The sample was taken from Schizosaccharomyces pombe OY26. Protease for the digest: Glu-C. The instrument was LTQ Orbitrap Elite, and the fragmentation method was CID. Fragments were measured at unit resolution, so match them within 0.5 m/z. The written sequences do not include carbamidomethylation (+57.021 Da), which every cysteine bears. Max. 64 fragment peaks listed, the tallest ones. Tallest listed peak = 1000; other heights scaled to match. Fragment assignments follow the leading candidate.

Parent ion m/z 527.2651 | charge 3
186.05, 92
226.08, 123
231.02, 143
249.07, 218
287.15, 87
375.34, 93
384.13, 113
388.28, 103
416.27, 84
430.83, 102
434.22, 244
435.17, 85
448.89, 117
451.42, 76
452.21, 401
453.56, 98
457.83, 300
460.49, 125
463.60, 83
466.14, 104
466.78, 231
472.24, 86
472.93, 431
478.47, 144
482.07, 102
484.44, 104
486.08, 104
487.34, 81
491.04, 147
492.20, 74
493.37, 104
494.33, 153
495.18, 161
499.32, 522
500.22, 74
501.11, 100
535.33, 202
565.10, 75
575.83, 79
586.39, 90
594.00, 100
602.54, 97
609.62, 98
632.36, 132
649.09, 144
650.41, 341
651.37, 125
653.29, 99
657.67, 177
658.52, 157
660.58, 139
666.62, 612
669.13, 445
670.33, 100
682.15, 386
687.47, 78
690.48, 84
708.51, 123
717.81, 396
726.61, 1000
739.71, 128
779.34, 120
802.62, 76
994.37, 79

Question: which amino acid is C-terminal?
E, glutamate.

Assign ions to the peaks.
249.07 -> y2; 434.22 -> y4; 535.33 -> y5; 650.41 -> y6; 779.34 -> y7; 994.37 -> y9; 669.13 -> y12^2; 726.61 -> y13^2; 586.39 -> b5; 687.47 -> b6; 602.54 -> b11^2; 666.62 -> b12^2; 231.02 -> y2-H2O; 416.27 -> y4-H2O; 632.36 -> y6-H2O; 226.08 -> b2-H2O; 435.17 -> y4 isotope; 651.37 -> y6 isotope

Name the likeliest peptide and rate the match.
KDTKITNEDTGKTE
Est. probability: 99%

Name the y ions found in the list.
y2, y4, y5, y6, y7, y9, y12 and y13.